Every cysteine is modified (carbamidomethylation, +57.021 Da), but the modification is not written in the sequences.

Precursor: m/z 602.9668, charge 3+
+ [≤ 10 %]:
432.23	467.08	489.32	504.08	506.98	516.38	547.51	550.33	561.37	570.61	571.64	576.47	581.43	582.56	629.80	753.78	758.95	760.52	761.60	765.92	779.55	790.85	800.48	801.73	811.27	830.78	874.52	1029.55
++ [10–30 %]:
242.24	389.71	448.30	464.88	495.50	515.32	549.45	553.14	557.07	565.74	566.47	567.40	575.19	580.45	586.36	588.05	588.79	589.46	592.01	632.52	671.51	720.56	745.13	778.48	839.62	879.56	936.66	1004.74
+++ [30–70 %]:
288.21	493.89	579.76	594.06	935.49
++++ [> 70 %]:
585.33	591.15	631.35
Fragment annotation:
242.24 → y2-H2O or b4-H2O++
389.71 → y6++
464.88 → b9++
515.32 → b10++
579.76 → b11-H2O++
631.35 → y5
632.52 → y5 M+1
760.52 → y6-H2O
778.48 → y6
779.55 → y6 M+1
800.48 → b7
879.56 → y7
1029.55 → b10
Candidate peptides: {"YHSLIADGATFPNCLK": "fairly high, 90%"}
Mods: only the fixed ones
Calculated mass: 1805.8771 Da
Mass error: +0.8 ppm
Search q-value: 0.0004
Protein match: Para-aminobenzoate synthase component II (pabA, A0A0H3K6Q7)
Residues: 128-143
Taxon: Staphylococcus aureus
Measured neutral mass: 1805.879 Da
Stretches of unproven order: Y1-D7, G8-A9, P12-K16

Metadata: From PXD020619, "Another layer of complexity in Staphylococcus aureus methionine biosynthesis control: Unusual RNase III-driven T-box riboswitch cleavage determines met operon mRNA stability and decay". Species of origin: Staphylococcus aureus subsp. aureus str. Newman. Peptides were produced with trypsin as the protease. The technique used to fragment the peptides was CID. Low-resolution MS/MS; allow 0.5 m/z on fragment masses.